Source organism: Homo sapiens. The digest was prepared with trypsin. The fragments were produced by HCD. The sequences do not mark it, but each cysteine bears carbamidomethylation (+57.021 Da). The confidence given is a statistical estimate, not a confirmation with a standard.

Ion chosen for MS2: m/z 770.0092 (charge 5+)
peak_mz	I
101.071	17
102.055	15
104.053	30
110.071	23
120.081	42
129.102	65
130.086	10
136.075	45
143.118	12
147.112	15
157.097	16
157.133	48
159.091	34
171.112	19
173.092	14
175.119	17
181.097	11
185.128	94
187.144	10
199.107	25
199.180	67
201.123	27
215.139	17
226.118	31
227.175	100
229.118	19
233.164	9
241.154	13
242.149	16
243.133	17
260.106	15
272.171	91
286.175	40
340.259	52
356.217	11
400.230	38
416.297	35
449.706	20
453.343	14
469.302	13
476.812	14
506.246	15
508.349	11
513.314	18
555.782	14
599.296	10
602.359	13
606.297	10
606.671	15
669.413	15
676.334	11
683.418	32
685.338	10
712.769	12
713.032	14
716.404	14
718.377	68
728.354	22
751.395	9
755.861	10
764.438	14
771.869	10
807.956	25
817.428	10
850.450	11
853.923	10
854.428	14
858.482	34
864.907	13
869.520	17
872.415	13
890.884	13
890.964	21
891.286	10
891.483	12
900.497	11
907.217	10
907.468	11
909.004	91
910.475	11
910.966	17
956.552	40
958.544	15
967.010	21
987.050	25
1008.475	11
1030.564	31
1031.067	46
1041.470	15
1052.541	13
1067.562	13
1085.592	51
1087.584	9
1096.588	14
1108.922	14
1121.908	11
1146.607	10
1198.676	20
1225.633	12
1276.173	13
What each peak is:
mz,ion
101.071,Imm-Q
104.053,Imm-M
110.071,Imm-H
120.081,Imm-F
129.102,y1-H2O
130.086,y1-NH3
136.075,Imm-Y
147.112,y1
157.133,a2
185.128,b2
286.175,b3
416.297,y3
513.314,y4-H2O
602.359,y5
712.769,y33^5+
716.404,y6
764.438,y13^2+
807.956,y14^2+
817.428,y23^3+
850.450,y24^3+
858.482,y15^2+
900.497,y16-NH3^2+
909.004,y16^2+
958.544,y17^2+
987.050,y18^2+
1030.564,y19^2+
1031.067,y19^2+ iso1
1146.607,y21^2+
1225.633,y23^2+
Best hit: LATPTYGDLNHLVSATMSGVTTSLRFPGQLNADLRK at M+1
Confidence in the match: high, 90%
Mods: none
Monoisotopic mass: 3843.9942 Da
Species: Homo sapiens
Neutral mass: 3845.010 Da (M+1 peak)
Probably co-isolated: LLLLESVSGLLQPR/2 at m/z 769.47, with y1 175.119, b2 227.175, y2 272.171, b3 340.259, y3 400.230, b4 453.343, b6 669.413, y6 683.418, y8 869.520, y9 956.552, y10 1085.592, y11 1198.676